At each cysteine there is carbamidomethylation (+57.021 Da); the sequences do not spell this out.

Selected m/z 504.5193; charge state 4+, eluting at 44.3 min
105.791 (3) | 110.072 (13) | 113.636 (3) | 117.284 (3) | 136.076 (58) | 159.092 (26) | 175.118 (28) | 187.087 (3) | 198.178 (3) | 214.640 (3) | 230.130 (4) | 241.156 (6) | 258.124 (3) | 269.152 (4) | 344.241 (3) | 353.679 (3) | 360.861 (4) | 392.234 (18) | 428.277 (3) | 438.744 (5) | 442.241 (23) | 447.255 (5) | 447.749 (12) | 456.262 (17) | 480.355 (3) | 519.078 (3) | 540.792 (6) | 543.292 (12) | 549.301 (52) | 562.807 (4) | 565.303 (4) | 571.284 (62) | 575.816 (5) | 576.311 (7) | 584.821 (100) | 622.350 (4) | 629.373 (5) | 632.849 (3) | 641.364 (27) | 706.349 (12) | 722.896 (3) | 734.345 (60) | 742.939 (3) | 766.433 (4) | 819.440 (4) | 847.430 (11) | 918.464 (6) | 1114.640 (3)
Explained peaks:
175.118: y1
392.234: y6++
456.262: y7++
549.301: y8++
584.821: y9++
641.364: y10++
722.896: y11++
442.241: b4
571.284: b5
734.345: b6
847.430: b7
918.464: b8
629.373: y5-NH3
766.433: y6-NH3
447.255: y7-H2O++
447.749: y7-NH3++
540.792: y8-NH3++
575.816: y9-H2O++
576.311: y9-NH3++
632.849: y10-NH3++
543.292: a5
706.349: a6
819.440: a7
230.130: AW-CO internal
258.124: AW internal
110.072: imm. H
136.076: imm. Y
159.092: imm. W
Putative peptide: ARVDEYLAWQHTTLRR
Chance of being right: 99%
Other contenders: n/a
Mods: none; Molecular formula: C89H139N29O25; Calculated monoisotopic mass: 2014.0497 Da; Intensity explained: 89%; Bonds covered: 8 of 15; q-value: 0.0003; Protein's organism: Homo sapiens

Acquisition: Biological source: Homo sapiens. The sample: run type: fraction series; material: kidney cortex biopsy, pooled; fraction: gel slice 19. The digestion used trypsin. MS used: Q Exactive HF.